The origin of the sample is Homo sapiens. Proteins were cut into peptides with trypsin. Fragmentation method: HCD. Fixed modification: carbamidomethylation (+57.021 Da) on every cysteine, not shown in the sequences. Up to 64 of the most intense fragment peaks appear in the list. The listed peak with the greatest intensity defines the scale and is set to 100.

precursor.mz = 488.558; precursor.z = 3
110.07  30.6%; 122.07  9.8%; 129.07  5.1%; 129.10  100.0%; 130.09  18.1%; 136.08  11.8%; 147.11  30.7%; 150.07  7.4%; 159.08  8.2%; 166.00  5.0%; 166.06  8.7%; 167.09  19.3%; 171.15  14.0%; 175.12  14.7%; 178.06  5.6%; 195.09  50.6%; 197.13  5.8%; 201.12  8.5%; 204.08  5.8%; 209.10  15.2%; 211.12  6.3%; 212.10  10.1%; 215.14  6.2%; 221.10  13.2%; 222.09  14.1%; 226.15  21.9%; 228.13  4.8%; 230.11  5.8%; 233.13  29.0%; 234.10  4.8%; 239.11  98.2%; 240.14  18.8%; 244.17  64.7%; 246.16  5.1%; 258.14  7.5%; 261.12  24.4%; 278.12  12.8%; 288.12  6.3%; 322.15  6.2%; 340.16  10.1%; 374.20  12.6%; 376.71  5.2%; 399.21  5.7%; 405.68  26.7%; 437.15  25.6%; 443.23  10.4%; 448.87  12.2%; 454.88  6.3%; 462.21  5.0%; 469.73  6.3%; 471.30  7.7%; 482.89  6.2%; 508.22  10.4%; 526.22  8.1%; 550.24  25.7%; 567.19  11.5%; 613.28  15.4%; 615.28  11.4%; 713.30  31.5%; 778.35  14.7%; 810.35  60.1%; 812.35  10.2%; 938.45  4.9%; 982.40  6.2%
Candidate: THTGEKPYECNK (99%)
Modifications: only the fixed ones
Elemental formula: C61H94N18O22S
Theoretical neutral mass: 1462.6511 Da
Share of listed intensity explained: 48%
Bonds covered: 8 of 11
Measured neutral mass: 1462.652 Da
Annotation: 110.07 -> H immonium, 129.10 -> y1-H2O, 130.09 -> y1-NH3, 136.08 -> Y immonium, 147.11 -> y1, 211.12 -> a2, 221.10 -> b2-H2O, 239.11 -> b2, 322.15 -> b3-H2O, 340.16 -> b3, 405.68 -> y6^2, 454.88 -> y11^3, 469.73 -> y7^2, 508.22 -> b5-H2O, 526.22 -> b5, 550.24 -> y4, 613.28 -> y10^2, 713.30 -> y5, 810.35 -> y6, 938.45 -> y7